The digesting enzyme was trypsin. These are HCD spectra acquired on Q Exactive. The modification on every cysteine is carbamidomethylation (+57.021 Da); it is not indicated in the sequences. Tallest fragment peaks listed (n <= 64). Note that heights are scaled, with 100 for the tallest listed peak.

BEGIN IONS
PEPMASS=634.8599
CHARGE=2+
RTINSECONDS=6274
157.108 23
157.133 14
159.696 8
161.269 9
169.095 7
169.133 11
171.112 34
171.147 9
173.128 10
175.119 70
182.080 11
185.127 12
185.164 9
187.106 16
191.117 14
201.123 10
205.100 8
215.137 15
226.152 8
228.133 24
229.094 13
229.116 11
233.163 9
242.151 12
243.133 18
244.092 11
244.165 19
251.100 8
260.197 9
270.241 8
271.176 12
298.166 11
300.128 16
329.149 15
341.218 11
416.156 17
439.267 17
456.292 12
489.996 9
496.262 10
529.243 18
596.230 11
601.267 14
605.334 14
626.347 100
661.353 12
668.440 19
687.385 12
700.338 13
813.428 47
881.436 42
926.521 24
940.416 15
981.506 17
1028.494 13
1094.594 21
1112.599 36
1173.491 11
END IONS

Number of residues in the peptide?
The peptide is 10 residues long.

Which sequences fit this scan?
RWEEVIPALR - almost certain

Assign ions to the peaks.
m/z 626.35: precursor-NH3²⁺
m/z 175.12: y(1)
m/z 813.43: b(6)
m/z 1112.60: y(9)
m/z 926.52: y(8)
m/z 157.11: y(1)-H2O
m/z 1094.59: b(9)
m/z 668.44: y(6)
m/z 981.51: b(8)
m/z 439.27: y(4)-NH3
m/z 601.27: b(4)
m/z 700.34: b(5)
m/z 456.29: y(4)
m/z 271.18: y(2)-NH3